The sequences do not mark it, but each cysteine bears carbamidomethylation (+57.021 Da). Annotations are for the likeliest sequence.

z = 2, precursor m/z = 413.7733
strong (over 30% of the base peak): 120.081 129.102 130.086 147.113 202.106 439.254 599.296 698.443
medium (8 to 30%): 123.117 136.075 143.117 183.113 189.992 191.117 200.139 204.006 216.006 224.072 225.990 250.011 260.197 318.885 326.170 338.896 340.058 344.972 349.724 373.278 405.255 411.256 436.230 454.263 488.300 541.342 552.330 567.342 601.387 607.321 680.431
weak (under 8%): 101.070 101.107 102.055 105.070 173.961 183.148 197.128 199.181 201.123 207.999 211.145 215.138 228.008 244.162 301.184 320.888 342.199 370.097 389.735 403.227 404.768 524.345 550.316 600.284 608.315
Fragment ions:
- 147.113: y1
- 260.197: y2
- 373.278: y3
- 488.300: y4
- 601.387: y5
- 698.443: y6
- 349.724: y6++
- 454.263: b4
- 567.342: b5
- 680.431: b6
- 129.102: y1-H2O
- 130.086: y1-NH3
- 550.316: b5-NH3
- 101.107: a1
- 404.768: parent-H2O++
- 405.255: parent-NH3++
- 326.170: PLD internal
- 342.199: LDI internal
- 439.254: PLDI internal
Interpretation: KPLDIIK (prob. 0.99)
Mods: none | Formula: C39H71N9O10 | Precursor error: -0.4 ppm | Share of listed intensity explained: 46% | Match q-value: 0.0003 | Protein match: Carboxypeptidase 1 (ypwA, P50848) | Protein positions: 469-475 | Order taken from the database: none

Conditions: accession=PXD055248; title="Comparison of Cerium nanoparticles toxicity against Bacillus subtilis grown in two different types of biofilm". The sample material stems from Bacillus subtilis. The sample: strain: NCIB3610. Protease used: trypsin. The measurements were made on Q Exactive.